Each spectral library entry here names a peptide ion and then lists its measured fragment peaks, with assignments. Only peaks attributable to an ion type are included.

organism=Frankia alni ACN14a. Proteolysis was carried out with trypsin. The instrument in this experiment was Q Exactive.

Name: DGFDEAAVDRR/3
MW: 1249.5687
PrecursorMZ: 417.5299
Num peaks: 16
88.040 14 a1+
102.056 9 imm E
120.081 100 imm F
143.118 67 int(AV-CO)
145.061 17 a2+
158.092 13 y1-NH3+
166.114 29 y2++
171.113 21 int(AV)
175.119 70 y1+
245.077 11 int(DE)
331.220 21 y2+
344.200 28 y6++
399.714 15 y7-H2O++
408.720 44 y7++
466.233 70 y8++
539.768 19 y9++
Certainty: confident

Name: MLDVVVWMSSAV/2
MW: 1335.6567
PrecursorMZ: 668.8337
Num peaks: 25
104.053 100 imm M
118.086 54 y1+
131.082 19 int(SA-CO)
159.076 40 int(SA)
159.092 65 imm W
189.123 77 y2+
199.144 23 int(VV)
217.137 82 a2+
228.098 39 int(SSA-H2O)
245.132 35 b2+
246.109 17 int(SSA)
286.156 32 int(VW)
290.132 27 int(WM-CO)
314.171 45 int(DVV)
318.127 28 int(WM)
328.187 18 int(LDV)
360.159 84 b3+
413.240 30 int(DVVV)
427.255 21 int(LDVV)
431.234 34 a4+
459.227 58 b4+
530.300 18 a5+
558.296 53 b5+
657.366 40 b6+
843.442 38 b7+
Certainty: confident